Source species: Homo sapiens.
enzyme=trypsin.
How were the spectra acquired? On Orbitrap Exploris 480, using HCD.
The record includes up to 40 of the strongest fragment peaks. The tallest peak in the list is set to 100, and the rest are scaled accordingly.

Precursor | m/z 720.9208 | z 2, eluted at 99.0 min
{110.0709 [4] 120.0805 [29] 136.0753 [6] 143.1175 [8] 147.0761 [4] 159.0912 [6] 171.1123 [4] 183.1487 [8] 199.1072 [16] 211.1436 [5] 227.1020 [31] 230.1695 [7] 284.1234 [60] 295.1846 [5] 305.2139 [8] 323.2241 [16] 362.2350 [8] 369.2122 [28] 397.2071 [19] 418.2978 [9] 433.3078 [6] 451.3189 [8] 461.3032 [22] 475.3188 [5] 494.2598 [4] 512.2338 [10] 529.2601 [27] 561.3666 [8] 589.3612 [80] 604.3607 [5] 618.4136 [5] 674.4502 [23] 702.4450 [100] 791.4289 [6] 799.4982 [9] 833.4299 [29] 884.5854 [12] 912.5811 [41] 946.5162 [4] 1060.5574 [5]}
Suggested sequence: [TMTpro]-GVQIPLPEGIN, secure, 99%
Precursor error: -2.7 ppm
Backbone bonds with an ion: 6 of 10
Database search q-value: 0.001
Protein match: Phospholipid transfer protein (PLTP, P55058)
Neutral mass: 1439.827 Da
Stretches of unproven order: P7-N11
Peak labels:
{110.0709 [4](?) 120.0805 [29](?) 136.0753 [6](?) 143.1175 [8](int GI-CO) 147.0761 [4](?) 159.0912 [6](?) 171.1123 [4](int GI) 183.1487 [8](int IP-CO) 199.1072 [16](int PE-CO) 211.1436 [5](int IP) 227.1020 [31](int PE) 230.1695 [7](?) 284.1234 [60](int PEG) 295.1846 [5](?) 305.2139 [8](intact tag) 323.2241 [16](?) 362.2350 [8](b1) 369.2122 [28](?) 397.2071 [19](int LPEG) 418.2978 [9](?) 433.3078 [6](a2) 451.3189 [8](?) 461.3032 [22](b2) 475.3188 [5](?) 494.2598 [4](int PLPEG) 512.2338 [10](y5-NH3) 529.2601 [27](y5) 561.3666 [8](a3) 589.3612 [80](b3) 604.3607 [5](?) 618.4136 [5](?) 674.4502 [23](a4) 702.4450 [100](b4) 791.4289 [6](?) 799.4982 [9](b5) 833.4299 [29](?) 884.5854 [12](a6) 912.5811 [41](b6) 946.5162 [4](?) 1060.5574 [5](?)}